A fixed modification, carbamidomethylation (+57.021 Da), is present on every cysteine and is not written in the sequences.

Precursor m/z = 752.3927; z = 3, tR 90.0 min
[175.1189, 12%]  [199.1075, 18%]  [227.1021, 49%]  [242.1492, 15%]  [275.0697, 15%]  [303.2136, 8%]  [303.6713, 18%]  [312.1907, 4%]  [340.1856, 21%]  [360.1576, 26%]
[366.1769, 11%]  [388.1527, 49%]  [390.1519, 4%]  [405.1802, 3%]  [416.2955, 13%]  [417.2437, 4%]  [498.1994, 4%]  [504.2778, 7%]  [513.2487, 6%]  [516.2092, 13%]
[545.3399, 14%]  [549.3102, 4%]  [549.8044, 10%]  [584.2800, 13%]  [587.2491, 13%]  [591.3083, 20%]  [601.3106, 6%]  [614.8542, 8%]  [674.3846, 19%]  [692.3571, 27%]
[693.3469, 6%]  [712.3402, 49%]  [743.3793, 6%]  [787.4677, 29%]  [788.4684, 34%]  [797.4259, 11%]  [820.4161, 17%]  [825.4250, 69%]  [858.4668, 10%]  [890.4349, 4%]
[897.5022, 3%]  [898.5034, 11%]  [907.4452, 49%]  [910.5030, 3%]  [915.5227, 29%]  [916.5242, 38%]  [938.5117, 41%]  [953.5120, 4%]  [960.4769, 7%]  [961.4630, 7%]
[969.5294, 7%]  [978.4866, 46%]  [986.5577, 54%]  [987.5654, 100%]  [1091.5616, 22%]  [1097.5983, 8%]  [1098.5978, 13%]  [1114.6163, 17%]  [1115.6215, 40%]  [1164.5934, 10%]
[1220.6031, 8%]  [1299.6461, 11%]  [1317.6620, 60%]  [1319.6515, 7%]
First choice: VEHFAQIIPEIASQTSSLER (99%)
Matched intensity: 42%
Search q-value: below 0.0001
Protein match: Ribonuclease R (rnr, A0AAX1K3B3)
Precursor neutral mass: 2254.156 Da
Residues the ladder does not order: V1-H3, L18-E19
Fragment annotation: {"175.12": "y1", "340.19": "internal IPE", "366.18": "b3", "417.24": "y3", "504.28": "y4", "513.25": "b4", "584.28": "b5", "591.31": "y5", "692.36": "y6", "712.34": "b6", "797.43": "a7", "820.42": "y7", "825.43": "b7", "907.45": "y8", "938.51": "b8", "960.48": "y9-H2O", "961.46": "y9-NH3", "978.49": "y9", "1091.56": "y10", "1164.59": "b10", "1220.60": "y11", "1299.65": "y12-H2O", "1317.66": "y12"}

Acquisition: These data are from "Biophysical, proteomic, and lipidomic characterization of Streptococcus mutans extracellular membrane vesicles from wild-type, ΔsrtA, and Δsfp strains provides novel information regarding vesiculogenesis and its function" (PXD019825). The sample comes from Streptococcus mutans serotype C. Conditions of this sample: material: cytoplasmic membrane; medium: Terleckyj defined medium; genotype: wild type. Proteins were proteolysed with trypsin. Data were collected on Q Exactive HF.